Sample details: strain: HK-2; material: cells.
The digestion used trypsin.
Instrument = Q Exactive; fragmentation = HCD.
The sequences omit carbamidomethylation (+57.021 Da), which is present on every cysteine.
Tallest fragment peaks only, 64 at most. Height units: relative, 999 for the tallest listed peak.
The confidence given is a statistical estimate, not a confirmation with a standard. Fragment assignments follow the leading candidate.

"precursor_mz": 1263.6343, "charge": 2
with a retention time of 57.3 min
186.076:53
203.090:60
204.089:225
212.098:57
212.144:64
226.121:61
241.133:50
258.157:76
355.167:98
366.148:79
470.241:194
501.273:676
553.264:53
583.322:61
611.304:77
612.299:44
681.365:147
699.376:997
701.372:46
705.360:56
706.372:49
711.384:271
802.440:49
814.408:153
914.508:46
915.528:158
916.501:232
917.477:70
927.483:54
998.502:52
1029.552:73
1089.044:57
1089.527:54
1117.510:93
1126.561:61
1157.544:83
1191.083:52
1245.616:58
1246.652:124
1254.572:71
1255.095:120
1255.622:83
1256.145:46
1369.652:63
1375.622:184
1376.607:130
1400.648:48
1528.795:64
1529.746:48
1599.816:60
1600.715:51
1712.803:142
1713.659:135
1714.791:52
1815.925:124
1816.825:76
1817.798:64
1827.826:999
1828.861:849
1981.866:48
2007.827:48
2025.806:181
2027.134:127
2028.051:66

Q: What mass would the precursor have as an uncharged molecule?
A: 2525.254 Da, from (m/z − 1.00728) × 2.

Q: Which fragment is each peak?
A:
  241.13 b2-NH3
  258.16 b2
  470.24 b4
  501.27 y4
  553.26 internal PTPQE
  583.32 b5
  681.37 y6-H2O
  699.38 y6
  711.38 b6
  814.41 y7
  927.48 y8
  998.50 y9
  1117.51 b20-NH3^2
  1126.56 y10
  1157.54 b10
  1255.10 precursor-NH3^2
  1369.65 y12
  1400.65 b12

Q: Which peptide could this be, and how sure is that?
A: TRPDLQPGYEGWQALDPTPQEK
Estimated probability: 99%

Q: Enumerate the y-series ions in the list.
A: y4, y6, y7, y8, y9, y10 and y12.